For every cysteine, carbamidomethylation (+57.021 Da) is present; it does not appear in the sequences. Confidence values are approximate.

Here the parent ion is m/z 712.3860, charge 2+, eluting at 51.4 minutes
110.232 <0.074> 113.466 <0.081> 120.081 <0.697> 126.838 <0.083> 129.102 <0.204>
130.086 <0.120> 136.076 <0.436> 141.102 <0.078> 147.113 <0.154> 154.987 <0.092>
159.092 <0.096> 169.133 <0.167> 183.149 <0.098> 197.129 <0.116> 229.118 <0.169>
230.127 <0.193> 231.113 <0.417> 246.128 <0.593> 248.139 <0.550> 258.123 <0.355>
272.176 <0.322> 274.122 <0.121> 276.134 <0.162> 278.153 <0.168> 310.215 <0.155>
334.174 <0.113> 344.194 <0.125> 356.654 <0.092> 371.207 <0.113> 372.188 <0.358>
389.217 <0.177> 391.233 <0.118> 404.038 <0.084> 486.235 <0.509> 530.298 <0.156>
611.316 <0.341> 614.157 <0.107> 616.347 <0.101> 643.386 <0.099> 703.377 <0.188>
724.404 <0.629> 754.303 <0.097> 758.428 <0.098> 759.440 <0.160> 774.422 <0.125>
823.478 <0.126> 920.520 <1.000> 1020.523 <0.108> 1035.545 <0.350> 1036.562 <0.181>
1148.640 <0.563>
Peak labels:
147.113 → y(1) +K
278.153 → y(2) +M
391.233 → y(3) +L
611.316 → y(5) +GY
724.404 → y(6) +L
823.478 → y(7) +V
920.520 → y(8) +P
1035.545 → y(9) +D
1148.640 → y(10) +L
276.134 → b(2) +QF
389.217 → b(3) +L
129.102 → y(1)-H2O
130.086 → y(1)-NH3
258.123 → b(2)-H2O
371.207 → b(3)-H2O
372.188 → b(3)-NH3
486.235 → b(4)-H2O
248.139 → a(2)
703.377 → p-H2O++
169.133 → internal PV-CO
197.129 → internal PV
229.118 → internal LD
334.174 → internal LGY
530.298 → internal PVLGY
120.081 → imm. F
136.076 → imm. Y
Top candidate: QFLDPVLGYLMK
Conf.: 99%
Mods: none; Elemental formula: C68H106N14O17S; Error: -0.5 ppm; Share of listed intensity explained: 68%; Bonds covered: 9 of 11; From protein: Transportin-3 (TNPO3, Q9Y5L0); Precursor neutral mass: 1422.757 Da

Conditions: Sample source (organism): Homo sapiens. Sample details: run type: fraction series; strain: Hep3B; material: cells; health: hepatocellular carcinoma; method: Q Exactive, data-dependent LC-MS/MS; fraction: fraction 18. Fragmentation: HCD.